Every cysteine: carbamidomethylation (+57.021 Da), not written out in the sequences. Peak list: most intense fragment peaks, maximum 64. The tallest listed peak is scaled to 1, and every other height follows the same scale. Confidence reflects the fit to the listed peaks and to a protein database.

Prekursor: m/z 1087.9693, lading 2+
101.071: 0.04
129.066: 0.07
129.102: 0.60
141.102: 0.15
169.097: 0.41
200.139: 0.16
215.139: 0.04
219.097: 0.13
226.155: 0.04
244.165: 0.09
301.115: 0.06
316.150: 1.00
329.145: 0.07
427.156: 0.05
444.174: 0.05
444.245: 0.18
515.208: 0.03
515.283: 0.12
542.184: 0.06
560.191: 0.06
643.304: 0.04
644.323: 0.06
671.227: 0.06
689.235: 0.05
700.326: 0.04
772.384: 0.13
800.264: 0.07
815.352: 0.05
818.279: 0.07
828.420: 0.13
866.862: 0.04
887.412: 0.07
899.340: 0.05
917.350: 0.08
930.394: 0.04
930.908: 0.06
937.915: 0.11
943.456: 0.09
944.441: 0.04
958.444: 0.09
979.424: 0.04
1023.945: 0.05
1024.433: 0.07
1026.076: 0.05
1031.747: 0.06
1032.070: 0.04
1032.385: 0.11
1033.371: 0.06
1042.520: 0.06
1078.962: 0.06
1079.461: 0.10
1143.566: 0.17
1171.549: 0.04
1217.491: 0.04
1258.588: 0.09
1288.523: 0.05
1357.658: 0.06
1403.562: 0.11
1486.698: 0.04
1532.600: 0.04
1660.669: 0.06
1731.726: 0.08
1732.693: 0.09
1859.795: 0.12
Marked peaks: 316.150: y3, 169.097: int PA, 444.245: y4, 1143.566: y12, 200.139: int KA, 141.102: int PA-CO, 219.097: y2, 772.384: y8, 515.283: y5, 1859.795: b20, 937.915: y19++, 1403.562: b15, 1032.385: b11, 1079.461: precursor-NH3++, 1258.588: y13, 958.444: y10, 917.350: b10, 887.412: y9, 818.279: b9, 800.264: b9-H2O, 129.066: b2, 329.145: int GAEA, 542.184: b7-H2O, 1078.962: precursor-H2O++, 560.191: b7, 644.323: y6, 1357.658: y14, 671.227: b8-H2O, 301.115: b4, 1660.669: b18, 1023.945: y21++, 427.156: b6-H2O, 689.235: b8, 899.340: b10-H2O, 1288.523: b14, 226.155: int KP, 930.394: b20++, 101.071: a2, 1486.698: y15, 1217.491: b13
Shortlist:
1) GAGDGSDEEVDGKADGAEAKPAE, probability 99%
Mods: none
Elemental formula: C86H135N25O41
Precursor mass error: -0.3 ppm
Share of listed intensity explained: 70%
Protein match: Myosin-9 (MYH9, P35579)
Position in protein: 1938-1960
Taxon: Homo sapiens
Stretches of unproven order: G1-A2, G3-D4, G5-D7, G12-K13, G16-A17, A22-E23

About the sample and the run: Organism(s): Homo sapiens. Sample details: run type: fraction series; strain: HCCLM3; material: cells; health: hepatocellular carcinoma; method: Q Exactive, data-dependent LC-MS/MS. Fragmented using HCD.